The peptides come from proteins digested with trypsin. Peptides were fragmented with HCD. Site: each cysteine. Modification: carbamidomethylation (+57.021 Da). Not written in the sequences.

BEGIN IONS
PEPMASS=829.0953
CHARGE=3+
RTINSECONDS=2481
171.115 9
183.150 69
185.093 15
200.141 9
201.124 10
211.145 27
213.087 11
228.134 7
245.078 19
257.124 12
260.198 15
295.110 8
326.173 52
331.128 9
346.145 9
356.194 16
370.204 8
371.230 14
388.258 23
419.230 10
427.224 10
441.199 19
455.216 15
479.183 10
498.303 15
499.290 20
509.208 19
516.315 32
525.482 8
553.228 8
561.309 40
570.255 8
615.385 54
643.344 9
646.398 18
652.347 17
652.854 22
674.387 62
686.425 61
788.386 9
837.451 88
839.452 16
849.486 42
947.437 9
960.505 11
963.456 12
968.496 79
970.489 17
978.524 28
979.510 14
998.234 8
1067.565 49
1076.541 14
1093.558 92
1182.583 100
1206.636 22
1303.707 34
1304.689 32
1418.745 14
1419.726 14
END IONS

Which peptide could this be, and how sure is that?
* KGFEVIYMVDPIDEYAVQQLK 99%

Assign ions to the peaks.
y2+ 260.198; y3+ 388.258; y4+ 516.315; y5+ 615.385; y6+ 686.425; y7+ 849.486; y8+ 978.524; y9+ 1093.558; y10+ 1206.636; y11+ 1303.707; y11++ 652.347; b5+ 561.309; b6+ 674.387; b7+ 837.451; b7++ 419.230; b8+ 968.496; b9+ 1067.565; b10+ 1182.583; y3-NH3+ 371.230; y4-H2O+ 498.303; y4-NH3+ 499.290; y8-H2O+ 960.505; y9-NH3+ 1076.541; y11-H2O++ 643.344; a6+ 646.398; AV internal 171.115; PI-CO internal 183.150; DP-CO internal 185.093; VQ-CO internal 200.141; PI internal 211.145; DP internal 213.087; VQ internal 228.134; DE internal 245.078; QQ internal 257.124; YM internal 295.110; DPI internal 326.173; MVD internal 346.145; VQQ internal 356.194; DPID internal 441.199; PIDE internal 455.216; YMVD internal 509.208; y11++ M+1 652.854

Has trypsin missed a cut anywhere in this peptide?
The number of missed sites is 1: after K1.

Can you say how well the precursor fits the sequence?
+1.2 ppm, based on a calculated m/z of 829.0943.

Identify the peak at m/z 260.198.
Peak at m/z 260.198, assigned y2+: the last 2 residues (LK), charge 1+.

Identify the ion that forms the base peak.
Assignment for m/z 1182.583: b10+, i.e. the first 10 residues (KGFEVIYMVD), charge 1+.